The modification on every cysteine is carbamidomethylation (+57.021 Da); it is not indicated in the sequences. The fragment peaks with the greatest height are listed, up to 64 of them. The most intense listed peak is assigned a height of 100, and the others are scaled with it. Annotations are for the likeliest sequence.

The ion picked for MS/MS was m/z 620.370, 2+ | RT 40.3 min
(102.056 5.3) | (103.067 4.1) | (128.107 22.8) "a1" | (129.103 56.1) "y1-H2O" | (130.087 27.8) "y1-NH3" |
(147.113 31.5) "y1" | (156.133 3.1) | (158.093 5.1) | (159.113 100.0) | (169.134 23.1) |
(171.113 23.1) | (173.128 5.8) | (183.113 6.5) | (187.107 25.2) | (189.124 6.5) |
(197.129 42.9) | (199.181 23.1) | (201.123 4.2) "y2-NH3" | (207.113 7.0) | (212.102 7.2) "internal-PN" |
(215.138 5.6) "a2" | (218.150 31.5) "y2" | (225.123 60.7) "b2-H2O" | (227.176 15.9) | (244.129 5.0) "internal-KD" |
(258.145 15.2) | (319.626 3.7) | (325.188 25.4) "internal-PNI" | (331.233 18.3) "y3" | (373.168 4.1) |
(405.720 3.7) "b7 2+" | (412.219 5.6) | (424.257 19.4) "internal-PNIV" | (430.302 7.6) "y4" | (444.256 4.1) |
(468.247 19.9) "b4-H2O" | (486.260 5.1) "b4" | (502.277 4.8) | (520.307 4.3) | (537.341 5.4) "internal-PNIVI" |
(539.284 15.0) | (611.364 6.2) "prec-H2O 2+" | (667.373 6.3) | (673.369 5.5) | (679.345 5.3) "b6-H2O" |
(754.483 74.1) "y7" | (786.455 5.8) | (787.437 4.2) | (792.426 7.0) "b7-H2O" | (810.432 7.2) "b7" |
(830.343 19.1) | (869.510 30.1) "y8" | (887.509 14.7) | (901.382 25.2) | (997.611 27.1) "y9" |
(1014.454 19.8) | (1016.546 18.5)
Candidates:
- [+42.0106]-LSKDPNIVIAK | 0.90
PTMs: acetylation on the N-terminus; Calculated mass: 1238.7234 Da; Backbone bonds with an ion: 7 of 10; Taxon: Homo sapiens

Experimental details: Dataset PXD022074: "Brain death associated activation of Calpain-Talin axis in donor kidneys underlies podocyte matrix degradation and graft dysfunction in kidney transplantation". The analysed material came from Homo sapiens. Conditions of this sample: run type: fraction series; material: kidney cortex biopsy, pooled; fraction: gel slice 12. Digested with trypsin. For these measurements the instrument was Q Exactive HF.